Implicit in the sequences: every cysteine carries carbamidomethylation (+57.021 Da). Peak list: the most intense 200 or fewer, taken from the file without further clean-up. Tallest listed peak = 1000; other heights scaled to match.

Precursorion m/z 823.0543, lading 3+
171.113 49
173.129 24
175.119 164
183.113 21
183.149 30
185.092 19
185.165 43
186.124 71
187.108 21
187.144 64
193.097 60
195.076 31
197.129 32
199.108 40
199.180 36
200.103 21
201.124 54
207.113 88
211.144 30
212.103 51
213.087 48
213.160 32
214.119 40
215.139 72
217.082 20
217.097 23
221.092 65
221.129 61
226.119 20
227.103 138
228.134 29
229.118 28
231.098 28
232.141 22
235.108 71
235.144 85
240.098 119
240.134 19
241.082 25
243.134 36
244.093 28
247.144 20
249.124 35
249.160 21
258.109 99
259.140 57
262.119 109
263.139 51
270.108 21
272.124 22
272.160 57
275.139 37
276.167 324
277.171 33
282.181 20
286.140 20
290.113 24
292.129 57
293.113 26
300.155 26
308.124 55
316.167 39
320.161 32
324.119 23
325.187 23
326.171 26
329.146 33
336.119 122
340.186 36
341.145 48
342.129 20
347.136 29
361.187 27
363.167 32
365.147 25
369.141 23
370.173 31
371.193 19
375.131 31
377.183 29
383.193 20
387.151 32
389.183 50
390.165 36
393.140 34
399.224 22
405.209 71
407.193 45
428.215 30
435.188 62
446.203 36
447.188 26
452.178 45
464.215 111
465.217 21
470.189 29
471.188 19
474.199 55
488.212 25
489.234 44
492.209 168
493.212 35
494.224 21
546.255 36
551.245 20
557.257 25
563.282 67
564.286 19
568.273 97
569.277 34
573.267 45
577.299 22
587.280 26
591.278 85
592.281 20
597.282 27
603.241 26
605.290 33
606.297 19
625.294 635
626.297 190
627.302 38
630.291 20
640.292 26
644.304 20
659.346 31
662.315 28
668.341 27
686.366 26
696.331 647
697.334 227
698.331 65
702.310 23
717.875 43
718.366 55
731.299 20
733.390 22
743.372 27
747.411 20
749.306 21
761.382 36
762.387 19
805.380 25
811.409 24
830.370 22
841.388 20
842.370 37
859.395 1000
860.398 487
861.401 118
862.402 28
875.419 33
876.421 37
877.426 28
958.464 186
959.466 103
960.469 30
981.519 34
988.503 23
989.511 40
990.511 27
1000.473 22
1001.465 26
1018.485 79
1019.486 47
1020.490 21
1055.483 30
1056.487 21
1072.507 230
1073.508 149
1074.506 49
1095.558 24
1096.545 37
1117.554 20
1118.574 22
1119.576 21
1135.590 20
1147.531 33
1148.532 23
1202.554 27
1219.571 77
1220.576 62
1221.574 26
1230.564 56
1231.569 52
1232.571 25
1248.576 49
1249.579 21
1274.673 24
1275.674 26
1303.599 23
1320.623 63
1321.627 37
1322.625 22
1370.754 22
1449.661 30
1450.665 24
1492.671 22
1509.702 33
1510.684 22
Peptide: GVN[+0.9840]GYVGIEQETFNVYAGYETR - 95%
Mods: deamidation on N3; Mass error: +2.9 ppm; Share of listed intensity explained: 73%; Bonds covered: 17 of 21; Source protein: Outer membrane protein (VSAL_I1132, B6EJ86); Protein's organism: Aliivibrio salmonicida; Precursor neutral mass: 2466.141 Da
Identified fragments: int(GI) 171.113, y_1 175.119, int(NV-CO) 186.124, int(GY-CO) 193.097, int(YA-CO) 207.113, int(ET-H2O) 213.087, int(NV) 214.119, int(IE-CO) 215.139, int(GY) 221.092, int(TF-CO) 221.129, int(ET) 231.098, int(YA) 235.108, int(YV-CO) 235.144, int(EQ-H2O) 240.098, int(IE) 243.134, int(TF) 249.124, int(EQ) 258.109, y_2-NH3 259.140, int(FN) 262.119, int(YV) 263.139, b_3 272.124, y_2 276.167, y_2 iso1 277.171, int(YAG) 292.129, int(YE) 293.113, int(GIE) 300.155, int(GYV) 320.161, b_4 329.146, int(N[+0.9840]GY) 336.119, int(FNV) 361.187, int(TFN) 363.167, int(EQE-H2O) 369.141, int(IEQ) 371.193, int(NVY) 377.183, int(EQE) 387.151, int(VGIE) 399.224, y_3 405.209, int(GIEQ) 428.215, int(VN[+0.9840]GY) 435.188, a_5 464.215, a_5 iso1 465.217, b_5-H2O 474.199, b_5 492.209, b_5 iso1 493.212, y_4-NH3 551.245, a_6 563.282, a_6 iso1 564.286, y_4 568.273, y_4 iso1 569.277, b_6-H2O 573.267, b_6 591.278, b_6 iso1 592.281, y_5 625.294, y_5 iso1 626.297, y_5 iso2 627.302, b_7-H2O 630.291, y_6 696.331, y_6 iso1 697.334, a_8 733.390, b_8-H2O 743.372, b_8 761.382, b_8 iso1 762.387, y_7-H2O 841.388, y_7-NH3 842.370, y_7 859.395, y_7 iso1 860.398, y_7 iso2 861.401, y_7 iso3 862.402, y_8 958.464, y_8 iso1 959.466, y_8 iso2 960.469, b_10-H2O 1000.473, b_10-NH3 1001.465, b_10 1018.485, b_10 iso1 1019.486, b_10 iso2 1020.490, y_9-NH3 1055.483, y_9-NH3 iso1 1056.487, y_9 1072.507, y_9 iso1 1073.508, y_9 iso2 1074.506, b_11 1147.531, b_11 iso1 1148.532, y_10-NH3 1202.554, y_10 1219.571, a_12 1220.576, a_12 iso1 1221.574, b_12-H2O 1230.564, b_12-H2O iso1 1231.569, b_12-H2O iso2 1232.571, b_12 1248.576, b_12 iso1 1249.579, y_11-NH3 1303.599, y_11 1320.623, y_11 iso1 1321.627, y_11 iso2 1322.625, y_12 1449.661, y_12 iso1 1450.665, b_14-NH3 1492.671

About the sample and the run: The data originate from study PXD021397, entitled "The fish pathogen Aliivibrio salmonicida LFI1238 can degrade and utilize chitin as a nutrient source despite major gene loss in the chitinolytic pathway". The biological material was derived from Aliivibrio salmonicida LFI1238. Recorded for this sample: strain: LFI1238; medium: minimal medium with 1% beta-chitin as sole carbon source; time: mid-exponential phase. Protease used: trypsin. Spectra were acquired by HCD fragmentation; the instrument was Q Exactive.